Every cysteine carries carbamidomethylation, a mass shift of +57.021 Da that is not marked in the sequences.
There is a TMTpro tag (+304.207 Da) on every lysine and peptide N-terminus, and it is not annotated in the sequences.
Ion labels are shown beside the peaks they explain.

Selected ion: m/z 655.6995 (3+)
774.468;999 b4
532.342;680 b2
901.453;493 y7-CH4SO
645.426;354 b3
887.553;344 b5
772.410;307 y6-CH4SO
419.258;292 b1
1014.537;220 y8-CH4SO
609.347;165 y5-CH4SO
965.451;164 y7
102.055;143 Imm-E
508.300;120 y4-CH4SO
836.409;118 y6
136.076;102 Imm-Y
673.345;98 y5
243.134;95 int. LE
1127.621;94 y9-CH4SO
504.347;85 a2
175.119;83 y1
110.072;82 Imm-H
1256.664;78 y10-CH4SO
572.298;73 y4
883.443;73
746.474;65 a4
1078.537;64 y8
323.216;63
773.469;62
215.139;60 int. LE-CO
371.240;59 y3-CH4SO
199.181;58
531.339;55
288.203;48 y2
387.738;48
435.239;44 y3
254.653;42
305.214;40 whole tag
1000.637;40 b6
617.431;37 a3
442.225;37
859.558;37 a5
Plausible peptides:
1) NLLELIEYTHM[Oxidation]LR (almost certain)
Modifications: oxidation on M11; Elemental formula: C82[13C]7H146N20[15N]2O25S; Monoisotopic mass: 1964.0726 Da; Mass error: +2.1 ppm; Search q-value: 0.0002; From protein: V-type proton ATPase 116 kDa subunit a 2 (ATP6V0A2, Q9Y487); Organism: Homo sapiens; Neutral mass: 1964.077 Da; Order not fixed by the main ion series: none

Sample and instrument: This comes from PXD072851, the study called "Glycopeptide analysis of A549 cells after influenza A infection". Cells lysed in strong lysis buffer, trypsin digestion, TMT labelling, glycopeptide enrichment with phenylboronic acid beads (glyco proteome), off-line pre-fractionation, nano-LC-MS/MS on Orbitrap (Q Exactive Plus / Exploris 480). The peptides come from proteins digested with trypsin. Precursor fragmentation: HCD.